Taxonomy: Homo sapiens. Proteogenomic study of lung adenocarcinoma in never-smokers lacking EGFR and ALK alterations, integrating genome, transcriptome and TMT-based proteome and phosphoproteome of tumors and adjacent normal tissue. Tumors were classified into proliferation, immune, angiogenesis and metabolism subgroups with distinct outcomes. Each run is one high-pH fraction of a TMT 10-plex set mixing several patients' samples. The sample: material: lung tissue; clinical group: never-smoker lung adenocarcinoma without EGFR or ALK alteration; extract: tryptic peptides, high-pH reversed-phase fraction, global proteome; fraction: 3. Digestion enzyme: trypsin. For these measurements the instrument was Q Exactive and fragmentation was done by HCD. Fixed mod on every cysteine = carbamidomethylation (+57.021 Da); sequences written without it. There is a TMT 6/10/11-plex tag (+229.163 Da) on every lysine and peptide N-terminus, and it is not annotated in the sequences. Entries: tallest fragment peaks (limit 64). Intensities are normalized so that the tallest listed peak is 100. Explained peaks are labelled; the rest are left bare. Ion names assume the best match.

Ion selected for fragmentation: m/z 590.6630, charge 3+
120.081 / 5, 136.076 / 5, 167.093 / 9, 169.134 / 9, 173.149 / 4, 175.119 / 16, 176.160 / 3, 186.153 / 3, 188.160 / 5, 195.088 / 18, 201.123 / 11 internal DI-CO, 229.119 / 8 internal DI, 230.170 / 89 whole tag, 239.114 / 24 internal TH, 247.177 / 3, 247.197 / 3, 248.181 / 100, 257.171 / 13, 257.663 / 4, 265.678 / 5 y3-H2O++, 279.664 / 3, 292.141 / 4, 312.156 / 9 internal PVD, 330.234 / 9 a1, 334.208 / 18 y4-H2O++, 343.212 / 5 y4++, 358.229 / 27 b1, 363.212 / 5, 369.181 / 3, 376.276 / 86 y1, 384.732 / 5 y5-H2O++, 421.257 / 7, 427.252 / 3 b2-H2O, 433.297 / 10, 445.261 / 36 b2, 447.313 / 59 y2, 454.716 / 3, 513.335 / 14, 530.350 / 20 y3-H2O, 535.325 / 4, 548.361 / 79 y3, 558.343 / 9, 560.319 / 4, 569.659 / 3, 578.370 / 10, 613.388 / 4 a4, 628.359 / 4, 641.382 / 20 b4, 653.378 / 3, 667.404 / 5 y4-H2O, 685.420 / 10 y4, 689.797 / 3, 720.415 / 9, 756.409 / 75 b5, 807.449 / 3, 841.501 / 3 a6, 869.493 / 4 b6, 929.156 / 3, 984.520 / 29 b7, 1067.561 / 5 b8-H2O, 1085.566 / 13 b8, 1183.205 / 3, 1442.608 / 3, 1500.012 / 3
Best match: QSPVDIDTHTAK
Reliability: confident
Modifications: only the fixed ones
Formula: C71[13C]8H130N18[15N]2O25
Theoretical neutral mass: 1768.9725 Da
Species: Homo sapiens